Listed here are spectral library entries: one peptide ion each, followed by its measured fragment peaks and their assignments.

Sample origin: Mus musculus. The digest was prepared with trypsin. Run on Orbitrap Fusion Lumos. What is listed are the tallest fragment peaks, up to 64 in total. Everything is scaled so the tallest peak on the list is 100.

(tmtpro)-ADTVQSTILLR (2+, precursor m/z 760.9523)
* 110.071 -> 9
* 120.081 -> 4
* 136.075 -> 8
* 158.092 -> 5 y1-NH3
* 171.091 -> 3
* 175.119 -> 29 y1
* 199.180 -> 3
* 201.123 -> 3
* 227.175 -> 3
* 230.170 -> 14
* 232.177 -> 3
* 271.176 -> 4 y2-NH3
* 282.123 -> 5
* 288.203 -> 3 y2
* 299.133 -> 3
* 305.214 -> 17 tag ion
* 323.225 -> 10
* 375.235 -> 4
* 376.251 -> 4 b1
* 388.288 -> 10
* 395.207 -> 3
* 401.286 -> 3 y3
* 418.298 -> 3
* 419.257 -> 6
* 444.741 -> 3
* 451.320 -> 9
* 461.305 -> 3
* 482.826 -> 4
* 491.278 -> 7 b2
* 504.277 -> 4
* 504.347 -> 3
* 507.274 -> 7
* 508.340 -> 4
* 514.371 -> 4 y4
* 532.341 -> 3
* 549.368 -> 3
* 592.326 -> 8 b3
* 609.389 -> 5
* 620.357 -> 4
* 633.320 -> 14
* 648.364 -> 3
* 691.394 -> 10 b4
* 783.419 -> 7
* 804.509 -> 3
* 805.368 -> 3
* 808.522 -> 5
* 819.453 -> 4 b5
* 888.474 -> 3 b6-H2O
* 918.453 -> 4
* 986.598 -> 4
* 989.521 -> 5 b7-H2O
* 1007.531 -> 3 b7
* 1030.624 -> 29 y9
* 1065.518 -> 3
* 1145.652 -> 4 y10
* 1291.728 -> 5
* 1319.747 -> 6
* 1343.738 -> 3
* 1346.746 -> 19
* 1360.761 -> 11
* 1363.767 -> 100
* 1373.668 -> 11
* 1390.762 -> 3
* 1520.894 -> 18 p
Reliability: confident

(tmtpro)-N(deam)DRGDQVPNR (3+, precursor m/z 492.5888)
* 110.071 -> 57
* 112.087 -> 12 imm. R-NH3
* 115.086 -> 12
* 136.076 -> 9
* 148.855 -> 10
* 148.874 -> 18
* 148.885 -> 10
* 158.092 -> 22 y1-NH3
* 166.097 -> 25
* 175.119 -> 94 y1
* 212.103 -> 19
* 230.170 -> 44
* 251.114 -> 11
* 255.109 -> 11
* 272.135 -> 16 y2-NH3
* 305.214 -> 53 tag ion
* 323.225 -> 16
* 351.177 -> 16
* 352.161 -> 17
* 359.730 -> 12
* 369.188 -> 42 y3-NH3
* 379.172 -> 44
* 386.214 -> 53 y3
* 388.288 -> 21
* 392.247 -> 16 a1
* 420.241 -> 26 b1
* 428.751 -> 15
* 432.212 -> 32 b5 2+
* 434.752 -> 27
* 443.757 -> 65
* 444.183 -> 17 internal DRGD
* 451.320 -> 59
* 462.736 -> 14 y8-NH3 2+
* 471.249 -> 36 y8 2+
* 496.241 -> 32 b6 2+
* 508.341 -> 35
* 520.249 -> 13 y9-NH3 2+
* 531.778 -> 11
* 538.351 -> 28
* 572.242 -> 10
* 613.341 -> 42 y5
* 643.315 -> 12
* 699.370 -> 15
* 711.366 -> 17
* 714.368 -> 11
* 726.372 -> 20
* 728.372 -> 16 y6
* 729.381 -> 18
* 730.385 -> 18 b4-H2O
* 731.386 -> 38
* 761.406 -> 11
* 762.409 -> 37
* 764.415 -> 33
* 785.389 -> 27 y7
* 811.429 -> 11
* 827.458 -> 12
* 828.450 -> 38
* 907.431 -> 9
* 919.534 -> 51
* 1056.517 -> 100 y9
* 1301.604 -> 30
* 1318.625 -> 25
* 1320.631 -> 21
* 1474.748 -> 23
Reliability: confident

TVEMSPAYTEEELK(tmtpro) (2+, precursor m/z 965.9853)
* 120.080 -> 6
* 136.075 -> 14 imm. Y
* 141.102 -> 15
* 157.097 -> 6
* 158.092 -> 5
* 167.081 -> 8
* 169.097 -> 33
* 173.128 -> 78 a2
* 175.118 -> 15
* 185.091 -> 14
* 201.123 -> 56 b2
* 215.084 -> 5
* 215.138 -> 5
* 219.080 -> 5
* 229.118 -> 7
* 230.170 -> 25
* 231.097 -> 5
* 232.176 -> 5
* 233.095 -> 10
* 238.118 -> 5 internal SPA-H2O
* 243.079 -> 10
* 256.129 -> 19 internal SPA
* 261.090 -> 9
* 270.144 -> 9
* 276.166 -> 17
* 296.124 -> 7
* 305.214 -> 19 tag ion
* 312.101 -> 7
* 312.154 -> 7 b3-H2O
* 314.134 -> 9
* 330.111 -> 12 internal EMS-H2O
* 330.165 -> 37 b3
* 332.160 -> 17 internal PAY
* 348.122 -> 5 internal EMS
* 388.288 -> 7
* 391.198 -> 5
* 415.197 -> 15
* 433.208 -> 8 a4
* 433.272 -> 17
* 442.272 -> 5
* 451.319 -> 58 y1
* 461.202 -> 8 b4
* 544.241 -> 5
* 562.250 -> 6 internal PAYTE
* 564.403 -> 30 y2
* 675.436 -> 8 y3-H2O
* 676.290 -> 5
* 679.340 -> 26
* 693.445 -> 20 y3
* 804.480 -> 7 y4-H2O
* 822.487 -> 18 y4
* 921.441 -> 6
* 933.522 -> 7 y5-H2O
* 939.451 -> 40
* 951.530 -> 14 y5
* 992.464 -> 10
* 1052.578 -> 20 y6
* 1208.551 -> 5
* 1215.639 -> 9 y7
* 1234.569 -> 12
* 1235.552 -> 6
* 1252.578 -> 100
* 1383.731 -> 10 y9
* 1774.783 -> 21
Reliability: confident

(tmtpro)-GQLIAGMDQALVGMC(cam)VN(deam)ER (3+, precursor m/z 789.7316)
* 110.071 -> 36
* 120.080 -> 29
* 136.075 -> 42
* 155.081 -> 11
* 159.091 -> 12
* 167.081 -> 8
* 175.119 -> 36 y1
* 183.149 -> 11
* 211.144 -> 9
* 212.103 -> 20
* 226.118 -> 8
* 227.102 -> 10
* 230.170 -> 34
* 238.118 -> 18
* 239.113 -> 8
* 244.092 -> 14
* 272.171 -> 9
* 304.161 -> 100 y2
* 305.214 -> 52 tag ion
* 323.225 -> 20
* 358.735 -> 16
* 375.133 -> 14 internal MDQ
* 385.255 -> 18
* 388.287 -> 11
* 390.303 -> 17
* 394.253 -> 10
* 418.298 -> 46
* 419.189 -> 11 y3
* 420.241 -> 16
* 422.763 -> 12
* 451.319 -> 72
* 452.282 -> 19
* 454.227 -> 12
* 531.382 -> 27
* 547.340 -> 8
* 548.299 -> 10
* 564.403 -> 13
* 575.383 -> 12 a3
* 603.378 -> 70 b3
* 614.419 -> 10
* 632.429 -> 31
* 645.345 -> 19
* 695.370 -> 10
* 716.462 -> 48 b4
* 787.498 -> 27 b5
* 810.394 -> 85
* 844.519 -> 37 b6
* 855.419 -> 25
* 866.347 -> 32 y7
* 912.441 -> 47
* 965.415 -> 18 y8
* 979.581 -> 34
* 1025.524 -> 25
* 1047.504 -> 24
* 1062.620 -> 8
* 1078.500 -> 9 y9
* 1090.586 -> 11 b8
* 1235.677 -> 10
* 1349.764 -> 10
* 1438.838 -> 9
* 1505.896 -> 10
* 1795.989 -> 16
* 1862.100 -> 9
* 1867.022 -> 14
Reliability: confident

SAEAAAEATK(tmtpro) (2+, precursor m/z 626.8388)
* 110.071 -> 8
* 115.086 -> 11 internal AA-CO
* 136.075 -> 8
* 141.066 -> 6 b2-H2O
* 143.081 -> 22 internal AA
* 155.081 -> 7 internal AT-H2O
* 157.097 -> 8
* 159.076 -> 85 b2
* 169.097 -> 7
* 173.092 -> 18 internal AT
* 173.149 -> 5
* 175.119 -> 16
* 183.076 -> 10 internal AE-H2O
* 185.092 -> 19
* 201.087 -> 73 internal AE
* 212.103 -> 18
* 214.118 -> 12 internal AAA
* 226.118 -> 9
* 227.102 -> 11
* 230.113 -> 9
* 230.170 -> 45
* 238.118 -> 4
* 248.193 -> 6
* 254.113 -> 14 internal AEA-H2O
* 270.108 -> 23 b3-H2O
* 272.124 -> 50 internal AEA
* 283.140 -> 26
* 288.119 -> 76 b3
* 298.139 -> 9
* 305.215 -> 24 tag ion
* 314.134 -> 29
* 321.209 -> 11
* 323.135 -> 13
* 325.150 -> 8
* 341.145 -> 37 b4-H2O
* 343.161 -> 15 internal AEAA
* 359.156 -> 42 b4
* 369.172 -> 7
* 384.187 -> 7
* 385.172 -> 28
* 388.288 -> 14
* 394.172 -> 6
* 402.197 -> 8 a5
* 412.182 -> 28 b5-H2O
* 430.193 -> 22 b5
* 451.320 -> 94 y1
* 456.208 -> 10
* 483.219 -> 10 b6-H2O
* 501.230 -> 9 b6
* 508.341 -> 4
* 548.372 -> 8
* 552.367 -> 100 y2
* 572.277 -> 6
* 573.281 -> 8
* 605.393 -> 12 y3-H2O
* 623.404 -> 90 y3
* 734.436 -> 18 y4-H2O
* 752.446 -> 51 y4
* 805.472 -> 7 y5-H2O
* 823.483 -> 48 y5
* 894.519 -> 17 y6
* 1092.617 -> 10
* 1096.471 -> 7
* 1252.774 -> 21
Reliability: confident